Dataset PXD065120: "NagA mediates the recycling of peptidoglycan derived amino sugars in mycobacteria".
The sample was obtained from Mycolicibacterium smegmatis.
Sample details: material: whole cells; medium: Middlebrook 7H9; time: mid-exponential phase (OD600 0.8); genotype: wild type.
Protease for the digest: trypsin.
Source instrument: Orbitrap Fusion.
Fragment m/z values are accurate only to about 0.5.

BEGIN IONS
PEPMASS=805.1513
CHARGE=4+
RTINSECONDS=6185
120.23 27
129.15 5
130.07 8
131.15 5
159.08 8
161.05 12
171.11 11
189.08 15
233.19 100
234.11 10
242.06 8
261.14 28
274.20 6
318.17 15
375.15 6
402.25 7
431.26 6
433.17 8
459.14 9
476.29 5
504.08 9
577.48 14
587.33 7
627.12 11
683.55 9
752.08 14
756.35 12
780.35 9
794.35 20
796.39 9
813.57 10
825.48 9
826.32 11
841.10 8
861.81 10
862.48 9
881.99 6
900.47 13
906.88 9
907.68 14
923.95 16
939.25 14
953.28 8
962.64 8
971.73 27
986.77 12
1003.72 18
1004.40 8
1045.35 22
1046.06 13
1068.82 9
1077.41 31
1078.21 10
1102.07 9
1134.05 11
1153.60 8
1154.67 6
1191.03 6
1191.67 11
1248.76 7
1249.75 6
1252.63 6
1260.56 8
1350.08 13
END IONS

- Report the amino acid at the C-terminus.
  K, lysine.

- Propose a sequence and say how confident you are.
  FITSADSDDLFENIM(ox)HLVLARPEGAGPGTK [almost certain, 99%]

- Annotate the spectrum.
  402.25: y4; 459.14: y5; 587.33: y7; 813.57: y9; 1153.60: y12; 577.48: y12++; 1252.63: y13; 627.12: y13++; 683.55: y14++; 752.08: y15++; 825.48: y16++; 881.99: y17++; 939.25: y18++; 1003.72: y19++; 1077.41: y20++; 1134.05: y21++; 756.35: y21+++; 1191.03: y22++; 1248.76: y23++; 1350.08: y25++; 900.47: y25+++; 923.95: y26+++; 986.77: y28+++; 261.14: b2; 129.15: y1-H2O; 130.07: y1-NH3; 796.39: y9-NH3; 431.26: b4-H2O; 233.19: a2; 1154.67: y12 13C

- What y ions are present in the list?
  y4, y5, y7, y9, y12, y13, y14, y15, y16, y17, y18, y19, y20, y21, y22, y23, y25, y26 and y28.

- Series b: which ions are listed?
  b2.